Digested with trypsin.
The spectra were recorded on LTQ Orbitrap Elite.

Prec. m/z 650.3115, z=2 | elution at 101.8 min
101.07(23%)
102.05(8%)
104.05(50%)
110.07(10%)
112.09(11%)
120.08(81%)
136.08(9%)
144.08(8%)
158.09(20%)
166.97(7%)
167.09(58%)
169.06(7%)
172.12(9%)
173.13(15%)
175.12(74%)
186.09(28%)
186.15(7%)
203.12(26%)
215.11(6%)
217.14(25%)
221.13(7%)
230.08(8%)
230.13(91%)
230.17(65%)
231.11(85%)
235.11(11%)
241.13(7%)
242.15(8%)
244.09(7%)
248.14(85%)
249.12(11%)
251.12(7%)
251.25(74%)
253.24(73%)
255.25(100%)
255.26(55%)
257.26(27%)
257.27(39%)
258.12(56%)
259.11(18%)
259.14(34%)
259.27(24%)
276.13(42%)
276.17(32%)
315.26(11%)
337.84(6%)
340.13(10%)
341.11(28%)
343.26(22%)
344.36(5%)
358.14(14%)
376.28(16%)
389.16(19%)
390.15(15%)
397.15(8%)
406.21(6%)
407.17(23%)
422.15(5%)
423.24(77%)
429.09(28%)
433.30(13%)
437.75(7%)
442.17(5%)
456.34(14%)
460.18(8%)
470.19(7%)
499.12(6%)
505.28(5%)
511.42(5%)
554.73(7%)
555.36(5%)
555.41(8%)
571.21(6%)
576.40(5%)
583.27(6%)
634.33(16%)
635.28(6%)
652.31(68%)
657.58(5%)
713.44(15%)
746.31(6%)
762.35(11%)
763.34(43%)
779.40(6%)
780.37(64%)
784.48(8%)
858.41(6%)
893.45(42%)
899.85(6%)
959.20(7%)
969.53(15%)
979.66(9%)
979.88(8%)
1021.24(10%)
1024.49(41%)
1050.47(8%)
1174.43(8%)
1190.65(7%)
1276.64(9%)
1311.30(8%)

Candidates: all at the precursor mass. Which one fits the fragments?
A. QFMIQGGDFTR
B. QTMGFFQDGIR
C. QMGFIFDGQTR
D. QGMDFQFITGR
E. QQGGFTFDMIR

Selected: A, QFMIQGGDFTR. Matched b and y fragment ions: 9 for A, 1 for B, 2 for C, 1 for D and 1 for E.

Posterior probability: 99%
Fragment matches: 175.12: y1 +R, 276.17: y2 +T, 423.24: y3 +F, 652.31: y6 +GGD, 780.37: y7 +Q, 893.45: y8 +I, 1024.49: y9 +M, 276.13: b2 +QF, 407.17: b3 +M, 158.09: y1-NH3, 259.14: y2-NH3, 406.21: y3-NH3, 635.28: y6-NH3, 763.34: y7-NH3, 258.12: b2-H2O, 259.11: b2-NH3, 389.16: b3-H2O, 390.15: b3-NH3, 101.07: a1, 248.14: a2, 221.13: internal-FT-CO, 230.08: internal-GGD, 231.11: internal-FT-H2O, 242.15: internal-IQ, 249.12: internal-FT, 358.14: internal-QGGD, 104.05: Imm-M, 112.09: Imm-R-NH3, 120.08: Imm-F